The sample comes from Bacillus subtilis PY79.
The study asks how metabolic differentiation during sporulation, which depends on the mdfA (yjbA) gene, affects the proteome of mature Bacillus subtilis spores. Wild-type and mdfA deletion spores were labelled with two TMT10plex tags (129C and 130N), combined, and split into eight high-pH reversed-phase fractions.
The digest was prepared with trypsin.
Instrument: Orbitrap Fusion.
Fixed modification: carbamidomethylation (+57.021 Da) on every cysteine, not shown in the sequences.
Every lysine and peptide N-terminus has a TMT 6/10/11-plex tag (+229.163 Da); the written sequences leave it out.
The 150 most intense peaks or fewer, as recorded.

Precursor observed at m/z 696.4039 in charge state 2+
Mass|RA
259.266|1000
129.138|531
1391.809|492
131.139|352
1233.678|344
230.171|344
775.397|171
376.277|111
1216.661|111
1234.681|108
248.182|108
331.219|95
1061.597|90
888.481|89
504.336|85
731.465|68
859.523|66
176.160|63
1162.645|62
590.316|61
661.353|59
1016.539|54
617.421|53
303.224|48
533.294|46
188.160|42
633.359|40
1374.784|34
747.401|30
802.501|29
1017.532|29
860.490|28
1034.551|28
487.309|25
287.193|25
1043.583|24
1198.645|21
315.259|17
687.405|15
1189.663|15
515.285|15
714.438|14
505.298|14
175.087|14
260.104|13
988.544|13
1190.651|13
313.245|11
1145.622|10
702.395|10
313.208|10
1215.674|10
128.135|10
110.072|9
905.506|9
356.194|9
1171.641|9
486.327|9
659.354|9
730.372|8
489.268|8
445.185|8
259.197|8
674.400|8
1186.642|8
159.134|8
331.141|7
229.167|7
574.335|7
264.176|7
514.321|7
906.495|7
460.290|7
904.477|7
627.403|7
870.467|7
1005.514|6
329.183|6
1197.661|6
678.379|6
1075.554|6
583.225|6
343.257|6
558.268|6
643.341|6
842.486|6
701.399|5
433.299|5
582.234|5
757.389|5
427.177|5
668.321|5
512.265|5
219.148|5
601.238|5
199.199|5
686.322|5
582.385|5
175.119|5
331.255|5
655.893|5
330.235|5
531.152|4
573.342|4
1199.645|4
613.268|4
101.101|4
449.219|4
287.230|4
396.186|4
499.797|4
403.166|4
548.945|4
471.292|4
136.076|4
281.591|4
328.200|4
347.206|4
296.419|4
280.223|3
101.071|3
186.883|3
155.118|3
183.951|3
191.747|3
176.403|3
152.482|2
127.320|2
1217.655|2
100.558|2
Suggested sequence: TW(+15.99)GANLQK - 90%
Modified residues: oxidation on W2 | Calculated mass: 1390.7974 Da | Mass error: -3.0 ppm | Cleavages seen: 7 of 7 | Source protein: Large ribosomal subunit protein bL28 (rpmB, P37807) | Species: Bacillus subtilis | Measured neutral mass: 1390.793 Da | Order not fixed by the main ion series: none
Annotation:
* 101.071 = immonium Q
* 128.135 = reporter ion
* 129.138 = reporter ion
* 131.139 = reporter ion
* 230.171 = tag ion
* 303.224 = a1
* 331.141 = internal W(+15.99)GA
* 331.219 = b1
* 356.194 = internal NLQ
* 376.277 = y1
* 445.185 = internal W(+15.99)GAN
* 486.327 = y2-H2O
* 487.309 = y2-NH3
* 504.336 = y2
* 505.298 = a2
* 515.285 = b2-H2O
* 533.294 = b2
* 590.316 = b3
* 617.421 = y3
* 633.359 = a4
* 643.341 = b4-H2O
* 661.353 = b4
* 687.405 = precursor-H2O²⁺
* 714.438 = y4-NH3
* 731.465 = y4
* 747.401 = a5
* 757.389 = b5-H2O
* 775.397 = b5
* 802.501 = y5
* 859.523 = y6
* 860.490 = a6
* 870.467 = b6-H2O
* 888.481 = b6
* 988.544 = a7
* 1016.539 = b7
* 1061.597 = y7
* 1391.809 = precursor